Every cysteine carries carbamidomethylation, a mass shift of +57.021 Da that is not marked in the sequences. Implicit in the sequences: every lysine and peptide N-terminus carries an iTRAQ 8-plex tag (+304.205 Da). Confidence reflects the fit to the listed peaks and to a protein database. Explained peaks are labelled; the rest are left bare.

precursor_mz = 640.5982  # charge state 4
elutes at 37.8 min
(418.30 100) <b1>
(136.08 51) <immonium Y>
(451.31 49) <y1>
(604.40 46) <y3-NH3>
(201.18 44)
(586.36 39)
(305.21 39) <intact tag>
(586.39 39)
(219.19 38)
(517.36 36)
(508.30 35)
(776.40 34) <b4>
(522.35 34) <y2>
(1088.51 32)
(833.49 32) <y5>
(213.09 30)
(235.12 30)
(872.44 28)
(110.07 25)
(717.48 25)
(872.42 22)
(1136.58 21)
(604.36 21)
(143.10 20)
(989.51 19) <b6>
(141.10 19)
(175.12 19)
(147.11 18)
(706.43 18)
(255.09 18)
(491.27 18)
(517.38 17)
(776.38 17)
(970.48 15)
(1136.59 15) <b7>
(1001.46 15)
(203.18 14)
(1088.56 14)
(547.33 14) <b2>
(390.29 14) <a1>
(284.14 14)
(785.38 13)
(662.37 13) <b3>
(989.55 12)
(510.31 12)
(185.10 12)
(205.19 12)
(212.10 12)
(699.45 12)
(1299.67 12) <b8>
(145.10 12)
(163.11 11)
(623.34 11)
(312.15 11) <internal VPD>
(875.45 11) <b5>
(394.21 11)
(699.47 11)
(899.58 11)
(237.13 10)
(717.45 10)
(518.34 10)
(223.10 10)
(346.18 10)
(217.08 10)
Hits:
#1 LEDNVNFYQTVVPDVAK | 0.99
Explained intensity: 35%
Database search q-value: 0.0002

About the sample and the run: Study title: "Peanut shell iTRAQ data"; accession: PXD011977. Species sampled: Arachis hypogaea. The sample: run type: fraction series; material: shell; extract: high-pH reversed-phase peptide fraction; itraq channels: mixed treatment conditions. Protein cleavage by trypsin. Spectrometer: TripleTOF 5600.